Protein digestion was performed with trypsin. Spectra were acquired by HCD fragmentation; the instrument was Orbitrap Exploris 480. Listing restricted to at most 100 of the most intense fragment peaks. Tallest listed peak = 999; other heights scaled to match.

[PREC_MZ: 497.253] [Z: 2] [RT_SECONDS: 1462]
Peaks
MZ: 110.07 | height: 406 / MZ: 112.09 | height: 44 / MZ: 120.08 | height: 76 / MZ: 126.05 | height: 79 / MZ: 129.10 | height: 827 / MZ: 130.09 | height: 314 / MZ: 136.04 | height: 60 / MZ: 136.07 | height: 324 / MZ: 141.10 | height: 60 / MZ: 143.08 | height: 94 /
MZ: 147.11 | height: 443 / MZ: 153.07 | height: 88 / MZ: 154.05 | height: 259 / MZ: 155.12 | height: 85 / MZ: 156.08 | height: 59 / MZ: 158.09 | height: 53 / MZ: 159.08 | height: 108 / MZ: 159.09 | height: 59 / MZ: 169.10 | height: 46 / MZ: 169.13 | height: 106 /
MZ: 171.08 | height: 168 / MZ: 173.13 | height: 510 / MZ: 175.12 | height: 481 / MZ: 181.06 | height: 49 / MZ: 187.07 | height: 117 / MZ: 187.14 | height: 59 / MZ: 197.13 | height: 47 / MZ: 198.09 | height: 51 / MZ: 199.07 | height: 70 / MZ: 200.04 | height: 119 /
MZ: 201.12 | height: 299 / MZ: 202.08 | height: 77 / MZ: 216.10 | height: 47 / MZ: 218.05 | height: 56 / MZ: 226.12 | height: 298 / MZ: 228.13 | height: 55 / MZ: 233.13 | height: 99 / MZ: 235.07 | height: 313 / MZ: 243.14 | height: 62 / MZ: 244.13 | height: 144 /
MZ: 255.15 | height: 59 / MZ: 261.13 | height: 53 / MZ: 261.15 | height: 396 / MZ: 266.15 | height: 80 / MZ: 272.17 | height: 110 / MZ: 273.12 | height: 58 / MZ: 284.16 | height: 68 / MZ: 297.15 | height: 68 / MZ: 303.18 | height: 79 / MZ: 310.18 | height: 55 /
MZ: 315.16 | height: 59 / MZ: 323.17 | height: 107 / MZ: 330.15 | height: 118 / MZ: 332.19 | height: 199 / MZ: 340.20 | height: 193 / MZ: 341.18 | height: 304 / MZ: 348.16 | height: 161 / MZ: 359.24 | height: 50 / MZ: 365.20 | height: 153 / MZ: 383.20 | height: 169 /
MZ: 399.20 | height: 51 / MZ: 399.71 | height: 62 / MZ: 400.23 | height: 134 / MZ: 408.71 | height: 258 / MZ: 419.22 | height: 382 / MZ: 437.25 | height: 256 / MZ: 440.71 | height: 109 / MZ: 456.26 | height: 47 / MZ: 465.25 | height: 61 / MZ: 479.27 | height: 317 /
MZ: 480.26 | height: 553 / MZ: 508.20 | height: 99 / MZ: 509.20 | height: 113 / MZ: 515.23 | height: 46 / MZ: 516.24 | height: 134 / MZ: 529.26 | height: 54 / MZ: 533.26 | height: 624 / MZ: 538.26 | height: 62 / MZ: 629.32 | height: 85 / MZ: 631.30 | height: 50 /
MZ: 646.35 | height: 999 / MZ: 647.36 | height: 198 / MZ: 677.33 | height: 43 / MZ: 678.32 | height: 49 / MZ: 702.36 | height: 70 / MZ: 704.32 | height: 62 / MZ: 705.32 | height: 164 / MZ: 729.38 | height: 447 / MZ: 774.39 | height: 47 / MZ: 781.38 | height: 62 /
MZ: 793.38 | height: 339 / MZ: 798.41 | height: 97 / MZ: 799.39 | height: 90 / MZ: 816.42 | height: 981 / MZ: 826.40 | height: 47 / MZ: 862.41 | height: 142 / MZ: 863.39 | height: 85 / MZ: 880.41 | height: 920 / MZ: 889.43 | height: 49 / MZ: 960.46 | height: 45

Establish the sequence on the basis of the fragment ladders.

The precursor has m/z 497.253 and charge 2+, which gives a neutral mass of 992.491 Da.

The y series is read from the C-terminus and starts from water plus a proton (19.018):
y1 147.11: +128.09 = K
y2 261.15: +114.04 = N
y3 332.19: +71.04 = A
y4 419.22: +87.03 = S
y5 533.26: +114.04 = N
y6 646.35: +113.09 = L/I
y7 793.38: +147.03 = M(+15.99)
y8 880.41: +87.03 = S
Beyond the last y ion, up to the whole peptide (MH+): 113.09 = L/I

For the b series, read from the N-terminus and start from a proton (1.007):
b2 201.12: +200.11 = perhaps L/I + S, or T + V (order unknown)
b3 348.16: +147.04 = M(+15.99)

The peptide that matches is ISM[+15.9949]LNSANK, with a calculated mass of 992.496 Da. The ladders do not distinguish L from I.

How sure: very high, 99%
Assignments: y1 +K 147.11, y2 +N 261.15, y3 +A 332.19, y4 +S 419.22, y5 +N 533.26, y6 +L 646.35, y7 +M[+15.9949] 793.38, y8 +S 880.41, y8++ 440.71, b2 +IS 201.12, b3 +M[+15.9949] 348.16, y1-H2O 129.10, y1-NH3 130.09, y2-H2O 243.14, y2-NH3 244.13, y3-NH3 315.16, y5-NH3 516.24, y6-NH3 629.32, y7-CH4SO 729.38, y8-CH4SO 816.42, y8-H2O 862.41, y8-NH3 863.39, y8-CH4SO++ 408.71, b3-H2O 330.15, a2 173.13, p-CH4SO++ 465.25, int(NSA) 273.12